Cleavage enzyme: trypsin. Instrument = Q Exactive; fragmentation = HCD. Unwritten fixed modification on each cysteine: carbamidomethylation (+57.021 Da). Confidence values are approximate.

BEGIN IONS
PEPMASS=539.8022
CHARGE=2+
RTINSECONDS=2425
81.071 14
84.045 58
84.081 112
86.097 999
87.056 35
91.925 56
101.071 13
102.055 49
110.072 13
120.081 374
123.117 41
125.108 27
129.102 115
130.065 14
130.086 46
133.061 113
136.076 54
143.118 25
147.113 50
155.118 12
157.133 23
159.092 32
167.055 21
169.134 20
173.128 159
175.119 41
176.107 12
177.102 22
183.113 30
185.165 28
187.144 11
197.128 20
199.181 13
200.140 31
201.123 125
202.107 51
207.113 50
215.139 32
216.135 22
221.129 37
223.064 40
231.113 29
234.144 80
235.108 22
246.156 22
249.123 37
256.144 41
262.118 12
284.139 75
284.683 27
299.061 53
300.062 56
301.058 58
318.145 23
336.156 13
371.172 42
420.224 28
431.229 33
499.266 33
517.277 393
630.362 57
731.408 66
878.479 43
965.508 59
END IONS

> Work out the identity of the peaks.
m/z 86.097: Imm-L/I
m/z 517.277: y4
m/z 120.081: Imm-F
m/z 173.128: a2
m/z 201.123: b2
m/z 129.102: y1-H2O
m/z 84.081: Imm-K-NH3
m/z 234.144: y2
m/z 284.139: int. PW
m/z 731.408: y6
m/z 965.508: y8
m/z 630.362: y5
m/z 207.113: int. SF-CO
m/z 147.113: y1
m/z 130.086: y1-NH3
m/z 878.479: y7
m/z 371.172: int. PWS
m/z 256.144: int. PW-CO
m/z 249.123: int. FT
m/z 221.129: int. FT-CO
m/z 499.266: y4-H2O
m/z 431.229: b4-H2O
m/z 215.139: int. TI
m/z 159.092: Imm-W
m/z 183.113: b2-H2O
m/z 231.113: int. FT-H2O
m/z 420.224: y3
m/z 318.145: int. SFT-H2O
m/z 235.108: int. SF
m/z 216.135: y2-H2O
m/z 197.128: int. TI-H2O
m/z 336.156: int. SFT
m/z 187.144: int. TI-CO

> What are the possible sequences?
1. LSFTIPWSK: confident

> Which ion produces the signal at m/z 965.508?
m/z 965.508 is y8: the last 8 residues (SFTIPWSK), charge 1+.

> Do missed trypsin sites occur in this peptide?
Missed cleavages: none.

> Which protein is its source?
[Ribosomal protein bS18]-alanine N-acetyltransferase (Cthe_1774, A3DGB6, Acetivibrio thermocellus), residues 25 to 33.

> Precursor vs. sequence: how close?
Theoretical m/z = 539.8002, thus error = +3.7 ppm.